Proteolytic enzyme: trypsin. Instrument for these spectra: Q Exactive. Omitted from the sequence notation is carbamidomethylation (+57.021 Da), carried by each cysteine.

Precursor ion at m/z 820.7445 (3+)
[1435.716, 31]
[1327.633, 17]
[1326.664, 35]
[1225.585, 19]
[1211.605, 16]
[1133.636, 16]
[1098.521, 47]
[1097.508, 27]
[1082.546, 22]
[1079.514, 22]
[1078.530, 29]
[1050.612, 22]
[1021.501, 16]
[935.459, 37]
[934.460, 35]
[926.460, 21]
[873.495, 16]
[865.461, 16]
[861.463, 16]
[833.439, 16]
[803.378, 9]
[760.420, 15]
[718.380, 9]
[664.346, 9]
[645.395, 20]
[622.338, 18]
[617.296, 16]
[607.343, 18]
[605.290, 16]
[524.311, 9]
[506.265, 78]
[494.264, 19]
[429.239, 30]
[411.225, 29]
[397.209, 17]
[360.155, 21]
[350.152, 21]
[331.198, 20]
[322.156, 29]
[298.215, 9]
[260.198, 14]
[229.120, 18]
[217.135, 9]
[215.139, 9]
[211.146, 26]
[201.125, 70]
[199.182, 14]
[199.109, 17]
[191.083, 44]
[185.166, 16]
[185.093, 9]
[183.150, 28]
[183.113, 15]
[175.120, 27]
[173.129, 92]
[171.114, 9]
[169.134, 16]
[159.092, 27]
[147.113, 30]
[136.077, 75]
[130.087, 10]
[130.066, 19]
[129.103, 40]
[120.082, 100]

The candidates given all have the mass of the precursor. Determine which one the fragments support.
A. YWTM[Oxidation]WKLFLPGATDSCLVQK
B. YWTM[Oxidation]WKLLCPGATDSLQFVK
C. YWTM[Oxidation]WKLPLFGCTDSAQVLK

(C)

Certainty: almost certain
Peak labels:
120.082: immonium F
129.103: y1-H2O
130.087: y1-NH3
136.077: immonium Y
147.113: y1
159.092: immonium W
260.198: y2
322.156: a2
350.152: b2
645.395: y6
718.380: y13++
760.420: y7
861.463: y8
1021.501: y9
1078.530: y10
1225.585: y11
1435.716: y13